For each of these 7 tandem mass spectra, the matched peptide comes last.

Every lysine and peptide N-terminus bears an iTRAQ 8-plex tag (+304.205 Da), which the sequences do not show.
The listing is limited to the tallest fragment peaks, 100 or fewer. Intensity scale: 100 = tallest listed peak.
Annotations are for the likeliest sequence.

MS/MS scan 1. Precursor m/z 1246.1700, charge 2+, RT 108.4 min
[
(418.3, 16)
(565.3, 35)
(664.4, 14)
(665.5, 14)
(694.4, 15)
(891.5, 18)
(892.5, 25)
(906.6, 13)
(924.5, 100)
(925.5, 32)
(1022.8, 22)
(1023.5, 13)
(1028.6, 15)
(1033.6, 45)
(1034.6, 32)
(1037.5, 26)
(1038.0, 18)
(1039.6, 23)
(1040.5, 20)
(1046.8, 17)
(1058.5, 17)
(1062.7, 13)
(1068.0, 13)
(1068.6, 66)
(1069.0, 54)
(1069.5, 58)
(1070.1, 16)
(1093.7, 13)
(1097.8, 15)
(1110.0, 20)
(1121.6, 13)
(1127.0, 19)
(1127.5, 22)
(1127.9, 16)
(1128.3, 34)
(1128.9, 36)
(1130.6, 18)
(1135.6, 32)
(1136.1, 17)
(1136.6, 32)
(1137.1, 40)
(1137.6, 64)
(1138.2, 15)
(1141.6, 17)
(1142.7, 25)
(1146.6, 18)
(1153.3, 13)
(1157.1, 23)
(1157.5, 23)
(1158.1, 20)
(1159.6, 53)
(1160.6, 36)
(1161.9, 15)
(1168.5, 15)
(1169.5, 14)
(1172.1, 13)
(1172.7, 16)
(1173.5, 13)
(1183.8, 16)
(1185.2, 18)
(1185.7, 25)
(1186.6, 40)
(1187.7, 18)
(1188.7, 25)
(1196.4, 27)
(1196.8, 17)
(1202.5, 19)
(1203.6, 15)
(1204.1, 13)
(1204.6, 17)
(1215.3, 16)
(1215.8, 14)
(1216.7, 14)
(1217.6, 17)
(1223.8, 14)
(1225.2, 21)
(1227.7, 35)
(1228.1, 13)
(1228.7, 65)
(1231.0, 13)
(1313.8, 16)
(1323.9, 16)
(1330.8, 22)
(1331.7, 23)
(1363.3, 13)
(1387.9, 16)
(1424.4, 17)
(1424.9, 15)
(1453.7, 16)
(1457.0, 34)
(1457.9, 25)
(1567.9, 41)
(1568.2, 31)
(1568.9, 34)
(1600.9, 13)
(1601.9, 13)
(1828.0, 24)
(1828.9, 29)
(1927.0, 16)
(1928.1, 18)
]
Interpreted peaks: 694.4: y5+, 924.5: y7+, 1039.6: y8+, 1168.5: y9+, 1600.9: y10+, 1828.0: y13+, 1037.5: y15++, 418.3: b1+, 664.4: b3+, 891.5: b6+, 1323.9: b7+, 1567.9: b9+, 565.3: y4+ or b2+, 1927.0: y14+ or b12+, 925.5: y7+ M+1, 1601.9: y10+ M+1, 1828.9: y13+ M+1
First choice: IFVGGIKEDTEEYNLR, probability 90%

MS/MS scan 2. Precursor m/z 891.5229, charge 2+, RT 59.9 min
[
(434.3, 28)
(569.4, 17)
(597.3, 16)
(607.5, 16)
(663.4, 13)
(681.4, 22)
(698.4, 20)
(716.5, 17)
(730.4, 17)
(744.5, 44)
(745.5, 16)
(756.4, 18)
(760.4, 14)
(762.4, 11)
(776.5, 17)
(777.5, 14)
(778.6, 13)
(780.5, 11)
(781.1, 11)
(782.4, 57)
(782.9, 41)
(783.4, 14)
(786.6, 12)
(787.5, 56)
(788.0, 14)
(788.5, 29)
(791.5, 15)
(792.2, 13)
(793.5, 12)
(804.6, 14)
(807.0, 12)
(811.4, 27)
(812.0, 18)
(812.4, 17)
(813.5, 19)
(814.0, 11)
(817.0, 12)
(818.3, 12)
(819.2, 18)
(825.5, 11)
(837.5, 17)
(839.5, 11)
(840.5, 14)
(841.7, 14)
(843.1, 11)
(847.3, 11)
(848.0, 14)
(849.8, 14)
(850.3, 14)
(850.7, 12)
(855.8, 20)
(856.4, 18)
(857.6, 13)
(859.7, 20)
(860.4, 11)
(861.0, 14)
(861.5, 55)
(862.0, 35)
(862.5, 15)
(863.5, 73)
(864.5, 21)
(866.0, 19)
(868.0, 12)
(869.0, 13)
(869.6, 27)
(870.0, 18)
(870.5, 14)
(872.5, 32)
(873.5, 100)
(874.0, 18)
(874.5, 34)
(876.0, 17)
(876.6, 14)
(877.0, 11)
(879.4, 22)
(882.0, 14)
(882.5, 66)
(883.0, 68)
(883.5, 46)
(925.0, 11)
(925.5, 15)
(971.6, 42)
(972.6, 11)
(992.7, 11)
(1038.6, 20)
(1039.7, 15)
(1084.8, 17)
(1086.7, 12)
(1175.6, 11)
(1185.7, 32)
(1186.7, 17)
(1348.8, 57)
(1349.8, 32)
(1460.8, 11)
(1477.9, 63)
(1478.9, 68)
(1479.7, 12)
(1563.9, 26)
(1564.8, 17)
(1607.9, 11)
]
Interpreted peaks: 607.5: y2+, 744.5: y3+, 857.6: y4+, 971.6: y5+, 1084.8: y6+, 1185.7: y7+, 1348.8: y8+, 434.3: b1+, 597.3: b2+, 698.4: b3+, 811.4: b4+, 925.5: b5+, 1038.6: b6+, 1175.6: b7+, 1607.9: b8+, 793.5: b4-H2O+, 569.4: a2+, 882.5: p-H2O++, 745.5: y3+ M+1, 972.6: y5+ M+1, 1039.7: b6+ M+1, 1186.7: y7+ M+1, 1349.8: y8+ M+1
First choice: EYTINIHKR, probability 99%

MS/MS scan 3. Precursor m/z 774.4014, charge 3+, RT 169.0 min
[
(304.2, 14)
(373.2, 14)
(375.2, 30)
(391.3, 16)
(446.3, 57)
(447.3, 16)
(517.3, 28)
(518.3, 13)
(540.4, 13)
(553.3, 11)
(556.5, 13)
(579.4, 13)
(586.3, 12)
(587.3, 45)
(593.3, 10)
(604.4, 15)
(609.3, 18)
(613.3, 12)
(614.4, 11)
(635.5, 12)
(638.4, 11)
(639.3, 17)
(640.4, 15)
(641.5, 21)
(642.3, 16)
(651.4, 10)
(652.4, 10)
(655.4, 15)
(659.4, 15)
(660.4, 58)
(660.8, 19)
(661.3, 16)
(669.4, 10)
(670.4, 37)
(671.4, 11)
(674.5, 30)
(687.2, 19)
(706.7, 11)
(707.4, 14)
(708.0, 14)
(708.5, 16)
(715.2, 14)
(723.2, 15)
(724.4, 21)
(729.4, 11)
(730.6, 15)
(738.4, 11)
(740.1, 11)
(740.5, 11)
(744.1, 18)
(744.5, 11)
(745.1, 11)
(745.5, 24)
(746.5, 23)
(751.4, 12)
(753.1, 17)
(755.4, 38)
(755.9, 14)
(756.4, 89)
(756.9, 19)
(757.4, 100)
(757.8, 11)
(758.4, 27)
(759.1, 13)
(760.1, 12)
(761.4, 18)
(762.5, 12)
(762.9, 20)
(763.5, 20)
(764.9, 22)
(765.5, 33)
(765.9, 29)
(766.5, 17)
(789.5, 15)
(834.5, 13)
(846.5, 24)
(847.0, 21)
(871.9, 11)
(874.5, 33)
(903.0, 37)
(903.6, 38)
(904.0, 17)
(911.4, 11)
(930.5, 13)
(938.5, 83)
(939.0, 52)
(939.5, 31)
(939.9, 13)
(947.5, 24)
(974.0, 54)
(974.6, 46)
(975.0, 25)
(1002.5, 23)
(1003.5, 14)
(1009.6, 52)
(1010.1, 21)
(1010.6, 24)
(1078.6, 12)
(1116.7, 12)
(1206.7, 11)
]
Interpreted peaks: 304.2: y2+, 375.2: y3+, 446.3: y4+, 517.3: y5+, 745.5: y7+, 874.5: y8+, 1002.5: y9+, 744.5: y13++, 834.5: b5+, 1078.6: b7+, 1206.7: b8+, 660.4: b9++, 724.4: b10++, 846.5: b12++, 903.0: b13++, 938.5: b14++, 974.0: b15++, 1009.6: b16++, 447.3: y4+ M+1, 518.3: y5+ M+1, 1003.5: y9+ M+1
First choice: SLEAELMQLQEDLAAAER, probability 90%

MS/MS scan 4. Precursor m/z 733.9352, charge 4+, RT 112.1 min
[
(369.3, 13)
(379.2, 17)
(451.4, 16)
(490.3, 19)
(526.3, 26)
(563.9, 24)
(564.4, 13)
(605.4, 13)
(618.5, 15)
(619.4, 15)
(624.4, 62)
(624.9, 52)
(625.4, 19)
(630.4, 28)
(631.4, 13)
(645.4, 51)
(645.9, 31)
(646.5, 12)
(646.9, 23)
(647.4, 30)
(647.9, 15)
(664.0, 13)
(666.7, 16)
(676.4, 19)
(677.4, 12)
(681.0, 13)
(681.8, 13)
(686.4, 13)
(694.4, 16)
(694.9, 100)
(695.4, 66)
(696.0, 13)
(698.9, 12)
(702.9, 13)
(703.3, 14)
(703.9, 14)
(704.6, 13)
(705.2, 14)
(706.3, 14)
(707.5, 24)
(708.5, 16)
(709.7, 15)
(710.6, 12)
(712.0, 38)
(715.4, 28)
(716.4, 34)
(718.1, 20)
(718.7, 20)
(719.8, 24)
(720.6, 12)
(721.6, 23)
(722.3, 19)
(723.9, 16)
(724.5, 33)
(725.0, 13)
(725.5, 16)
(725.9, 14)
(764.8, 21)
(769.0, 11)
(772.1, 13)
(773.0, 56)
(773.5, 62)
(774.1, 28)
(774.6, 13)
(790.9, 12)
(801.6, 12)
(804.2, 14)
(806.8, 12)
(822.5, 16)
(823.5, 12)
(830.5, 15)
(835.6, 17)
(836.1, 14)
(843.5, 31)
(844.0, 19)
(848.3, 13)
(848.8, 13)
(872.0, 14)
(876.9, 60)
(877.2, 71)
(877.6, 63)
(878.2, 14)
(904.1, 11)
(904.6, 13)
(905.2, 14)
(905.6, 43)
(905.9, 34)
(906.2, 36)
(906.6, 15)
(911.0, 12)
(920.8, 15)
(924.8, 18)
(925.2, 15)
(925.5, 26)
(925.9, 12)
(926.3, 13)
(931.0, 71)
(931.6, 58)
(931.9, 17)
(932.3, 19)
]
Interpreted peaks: 605.4: y5+, 724.5: y10++, 773.5: y11++, 904.1: y13++, 645.4: b6++, 694.9: b7++, 843.5: b10++
First choice: KAGNFYVPAEPKLAFVIR, probability 98%

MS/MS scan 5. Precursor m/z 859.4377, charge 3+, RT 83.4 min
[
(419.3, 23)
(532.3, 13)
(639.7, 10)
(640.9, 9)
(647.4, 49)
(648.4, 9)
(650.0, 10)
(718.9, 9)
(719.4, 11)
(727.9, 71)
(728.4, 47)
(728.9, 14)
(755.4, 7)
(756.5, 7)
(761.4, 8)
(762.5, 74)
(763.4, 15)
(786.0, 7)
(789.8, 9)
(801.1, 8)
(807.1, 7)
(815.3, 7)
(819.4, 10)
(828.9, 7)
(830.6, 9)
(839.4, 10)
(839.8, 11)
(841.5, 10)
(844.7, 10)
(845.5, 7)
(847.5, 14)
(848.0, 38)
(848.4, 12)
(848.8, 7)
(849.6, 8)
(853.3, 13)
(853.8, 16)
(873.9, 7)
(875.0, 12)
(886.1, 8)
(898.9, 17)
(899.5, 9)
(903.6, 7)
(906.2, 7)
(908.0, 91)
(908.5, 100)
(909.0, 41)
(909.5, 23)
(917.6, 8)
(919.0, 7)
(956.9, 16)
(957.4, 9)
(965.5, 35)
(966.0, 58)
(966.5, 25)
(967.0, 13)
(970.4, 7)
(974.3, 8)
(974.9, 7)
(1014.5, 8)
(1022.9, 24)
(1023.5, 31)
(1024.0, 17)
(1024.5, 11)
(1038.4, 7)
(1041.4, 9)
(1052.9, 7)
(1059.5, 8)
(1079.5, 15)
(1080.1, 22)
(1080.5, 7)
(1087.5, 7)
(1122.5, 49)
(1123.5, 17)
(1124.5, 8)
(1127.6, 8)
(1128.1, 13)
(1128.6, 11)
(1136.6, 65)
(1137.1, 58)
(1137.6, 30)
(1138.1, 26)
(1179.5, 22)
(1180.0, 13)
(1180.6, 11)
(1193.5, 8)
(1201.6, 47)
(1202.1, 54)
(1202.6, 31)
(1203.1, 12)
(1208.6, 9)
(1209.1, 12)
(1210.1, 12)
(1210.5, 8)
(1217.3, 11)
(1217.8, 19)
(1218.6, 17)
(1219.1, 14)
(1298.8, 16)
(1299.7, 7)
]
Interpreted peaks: 1298.8: y12+, 727.9: y13++, 828.9: y15++, 908.0: y17++, 966.0: y18++, 1022.9: y19++, 1079.5: y20++, 419.3: b1+, 532.3: b2+, 647.4: b3+, 762.5: b4+, 819.4: b5+, 1122.5: b8+, 917.6: b14++, 974.3: b15++, 1059.5: b17++, 1087.5: b18++, 650.0: y12++ or b15+++, 1201.6: b20++ or y11+, 853.8: p-H2O+++, 648.4: b3+ M+1, 763.4: b4+ M+1, 1123.5: b8+ M+1, 1299.7: y12+ M+1
First choice: NIDDGTSDRPYSHALVAGIDR, probability 99%

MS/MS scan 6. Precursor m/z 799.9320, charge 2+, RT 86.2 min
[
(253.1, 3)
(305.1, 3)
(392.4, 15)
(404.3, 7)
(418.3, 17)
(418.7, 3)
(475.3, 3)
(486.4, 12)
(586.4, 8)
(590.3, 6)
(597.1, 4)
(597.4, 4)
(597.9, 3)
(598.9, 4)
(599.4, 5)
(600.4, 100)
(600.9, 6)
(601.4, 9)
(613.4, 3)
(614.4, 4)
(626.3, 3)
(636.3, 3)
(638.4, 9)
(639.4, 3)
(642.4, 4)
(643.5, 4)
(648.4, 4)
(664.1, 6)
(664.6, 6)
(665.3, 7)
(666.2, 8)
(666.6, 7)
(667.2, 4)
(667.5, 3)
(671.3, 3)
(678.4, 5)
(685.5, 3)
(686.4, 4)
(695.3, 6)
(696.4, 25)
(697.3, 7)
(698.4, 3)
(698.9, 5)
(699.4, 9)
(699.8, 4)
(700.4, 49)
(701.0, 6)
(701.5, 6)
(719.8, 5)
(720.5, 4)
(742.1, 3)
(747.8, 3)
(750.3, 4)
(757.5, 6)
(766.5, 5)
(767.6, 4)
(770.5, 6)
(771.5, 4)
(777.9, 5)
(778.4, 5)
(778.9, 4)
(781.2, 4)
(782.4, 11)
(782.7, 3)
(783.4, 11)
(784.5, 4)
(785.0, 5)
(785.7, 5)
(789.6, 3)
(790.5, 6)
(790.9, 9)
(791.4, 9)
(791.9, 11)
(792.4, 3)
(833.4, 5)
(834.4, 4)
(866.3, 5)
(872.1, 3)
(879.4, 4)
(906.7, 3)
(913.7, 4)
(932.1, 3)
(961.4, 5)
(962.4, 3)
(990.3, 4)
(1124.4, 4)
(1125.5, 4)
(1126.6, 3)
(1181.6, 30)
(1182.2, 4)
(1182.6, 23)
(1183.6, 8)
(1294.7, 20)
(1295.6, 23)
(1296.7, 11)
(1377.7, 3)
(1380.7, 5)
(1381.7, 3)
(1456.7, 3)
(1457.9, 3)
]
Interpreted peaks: 686.4: y6+, 833.4: y7+, 961.4: y8+, 1181.6: y10+, 418.3: b1+, 475.3: b2+, 638.4: b3+, 766.5: b4+, 913.7: b5+, 790.9: p-H2O++, 791.9: p-NH3++, 639.4: b3+ M+1, 962.4: y8+ M+1
First choice: LGYQFTQQGPR, probability 90%

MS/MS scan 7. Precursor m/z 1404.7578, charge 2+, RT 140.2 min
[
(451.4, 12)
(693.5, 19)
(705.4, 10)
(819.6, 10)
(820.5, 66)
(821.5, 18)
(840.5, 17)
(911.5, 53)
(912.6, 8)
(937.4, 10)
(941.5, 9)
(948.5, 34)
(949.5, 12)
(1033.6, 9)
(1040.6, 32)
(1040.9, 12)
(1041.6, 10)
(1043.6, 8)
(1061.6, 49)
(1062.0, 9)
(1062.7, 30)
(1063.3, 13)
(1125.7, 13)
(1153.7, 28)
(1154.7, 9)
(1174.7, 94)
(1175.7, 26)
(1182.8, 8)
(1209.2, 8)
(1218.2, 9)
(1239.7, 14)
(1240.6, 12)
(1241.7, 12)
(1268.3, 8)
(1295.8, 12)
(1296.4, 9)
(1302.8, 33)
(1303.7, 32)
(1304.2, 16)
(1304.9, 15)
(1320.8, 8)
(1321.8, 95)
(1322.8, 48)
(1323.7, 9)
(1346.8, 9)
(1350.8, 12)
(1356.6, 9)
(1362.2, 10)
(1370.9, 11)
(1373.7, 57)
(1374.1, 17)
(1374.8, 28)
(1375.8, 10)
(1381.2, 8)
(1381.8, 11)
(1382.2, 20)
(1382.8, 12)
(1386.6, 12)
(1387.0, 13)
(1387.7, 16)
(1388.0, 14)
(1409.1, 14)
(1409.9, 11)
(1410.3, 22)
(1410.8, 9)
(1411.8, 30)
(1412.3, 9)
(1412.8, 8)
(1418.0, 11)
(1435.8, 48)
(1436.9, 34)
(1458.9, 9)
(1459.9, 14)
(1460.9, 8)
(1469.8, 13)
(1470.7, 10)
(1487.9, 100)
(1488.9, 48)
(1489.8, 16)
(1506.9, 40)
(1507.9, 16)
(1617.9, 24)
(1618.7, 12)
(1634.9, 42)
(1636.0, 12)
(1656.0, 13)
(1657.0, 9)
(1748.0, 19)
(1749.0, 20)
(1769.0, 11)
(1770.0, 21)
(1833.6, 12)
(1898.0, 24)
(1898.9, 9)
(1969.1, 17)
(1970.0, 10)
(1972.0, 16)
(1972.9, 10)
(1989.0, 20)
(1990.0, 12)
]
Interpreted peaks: 451.4: y1+, 693.5: y4+, 840.5: y5+, 911.5: y6+, 1040.6: y7+, 1153.7: y8+, 1321.8: y10+, 1435.8: y11+, 1506.9: y12+, 1634.9: y13+, 1748.0: y14+, 1989.0: y16+, 705.4: b4+, 820.5: b5+, 948.5: b6+, 1061.6: b7+, 1174.7: b8+, 1302.8: b9+, 1373.7: b10+, 1487.9: b11+, 1656.0: b13+, 1769.0: b14+, 1898.0: b15+, 1969.1: b16+, 1617.9: y13-NH3+, 1043.6: b7-H2O+, 1469.8: b11-H2O+, 1033.6: a7+, 821.5: b5+ M+1, 912.6: y6+ M+1, 949.5: b6+ M+1, 1154.7: y8+ M+1, 1175.7: b8+ M+1, 1303.7: b9+ M+1, 1322.8: y10+ M+1, 1436.9: y11+ M+1, 1470.7: b11-H2O+ M+1, 1488.9: b11+ M+1, 1507.9: y12+ M+1, 1618.7: y13-NH3+ M+1, 1636.0: y13+ M+1, 1657.0: b13+ M+1, 1749.0: y14+ M+1, 1898.9: b15+ M+1, 1970.0: b16+ M+1, 1990.0: y16+ M+1
First choice: GTLEDQIIQANPALEAFGNAK, probability 99%

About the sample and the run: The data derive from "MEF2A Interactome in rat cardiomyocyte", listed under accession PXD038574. Sample species: Rattus norvegicus. The sample: strain: Sprague Dawley; material: primary neonatal cardiomyocytes; treatment: anti-Flag immunoprecipitation; medium: DMEM/F12 with 10% fetal bovine serum; mixed conditions: 3 Flag-MEF2A transfected and 3 non-transfected control IPs. Enzyme used for proteolysis: trypsin. The peptide ions were fragmented by CID; the mass spectrometer was Orbitrap Fusion. Expect fragment mass errors of up to 0.5 m/z.